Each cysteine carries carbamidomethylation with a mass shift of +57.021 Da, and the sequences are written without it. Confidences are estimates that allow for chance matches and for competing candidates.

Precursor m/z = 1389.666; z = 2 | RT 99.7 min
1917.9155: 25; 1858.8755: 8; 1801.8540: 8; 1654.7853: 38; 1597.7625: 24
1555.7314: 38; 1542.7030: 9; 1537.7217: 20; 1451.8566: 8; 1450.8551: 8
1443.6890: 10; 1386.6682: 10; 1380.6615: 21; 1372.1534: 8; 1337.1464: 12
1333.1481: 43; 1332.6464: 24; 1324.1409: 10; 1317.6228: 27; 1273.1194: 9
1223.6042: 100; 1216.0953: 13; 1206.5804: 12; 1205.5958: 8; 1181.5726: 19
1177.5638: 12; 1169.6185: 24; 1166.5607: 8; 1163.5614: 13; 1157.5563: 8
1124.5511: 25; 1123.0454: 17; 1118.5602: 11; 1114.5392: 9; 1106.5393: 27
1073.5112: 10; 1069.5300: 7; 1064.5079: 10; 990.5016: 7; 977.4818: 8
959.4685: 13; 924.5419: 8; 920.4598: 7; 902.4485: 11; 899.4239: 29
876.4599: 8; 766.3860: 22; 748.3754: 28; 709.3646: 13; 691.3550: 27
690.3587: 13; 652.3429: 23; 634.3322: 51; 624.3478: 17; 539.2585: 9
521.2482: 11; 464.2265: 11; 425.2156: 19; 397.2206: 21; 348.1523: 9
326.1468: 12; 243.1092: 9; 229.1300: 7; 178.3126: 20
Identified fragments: 243.1092: int NQ, 326.1468: b5, 348.1523: y3, 397.2206: a6, 425.2156: b6, 464.2265: b7-H2O, 521.2482: b8-H2O, 539.2585: b8, 624.3478: a9, 634.3322: b9-H2O, 652.3429: b9, 691.3550: b10-H2O, 709.3646: b10, 748.3754: b11-H2O, 766.3860: b11, 899.4239: y8, 902.4485: b13-H2O, 920.4598: b13, 959.4685: b14-H2O, 977.4818: b14, 1064.5079: b26-H2O++, 1069.5300: y10, 1073.5112: b26++, 1106.5393: b15-H2O, 1123.0454: b27++, 1124.5511: b15, 1157.5563: b28-H2O++, 1163.5614: b16-H2O, 1166.5607: b28++, 1177.5638: y26++, 1181.5726: b16, 1205.5958: y12-H2O, 1206.5804: y12-NH3, 1216.0953: b29++, 1223.6042: y12, 1273.1194: b30++, 1324.1409: y30-NH3++, 1332.6464: y30++, 1333.1481: y30++ M+1, 1337.1464: b31++, 1380.6615: precursor-H2O++, 1386.6682: y13, 1443.6890: y14, 1537.7217: b20-H2O, 1555.7314: b20, 1597.7625: y16, 1654.7853: y17, 1801.8540: y18, 1858.8755: y19
Shortlist:
- GGPGGVGGLGGPGGFGPGGYPGGIHEVSVNQS - 0.99
Modified residues: none
Chemical formula: C121H180N36O40
Theoretical neutral mass: 2777.3158 Da
Share of listed intensity explained: 82%
Cleavages seen: 22 of 31
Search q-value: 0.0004
Protein: Keratin, type II cytoskeletal 2 epidermal (KRT2, P35908)
Specificity: one end was not made by the enzyme

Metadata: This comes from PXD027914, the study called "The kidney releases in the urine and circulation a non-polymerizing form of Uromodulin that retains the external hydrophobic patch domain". Taxon: Homo sapiens. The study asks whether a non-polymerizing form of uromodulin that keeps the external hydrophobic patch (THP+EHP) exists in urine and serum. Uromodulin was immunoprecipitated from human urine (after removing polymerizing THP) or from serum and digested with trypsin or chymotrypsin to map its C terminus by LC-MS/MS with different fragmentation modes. Sample details: method: Orbitrap Fusion Lumos, chymotrypsin digest, EThcD. Protease: chymotrypsin. Method used for fragmentation: HCD.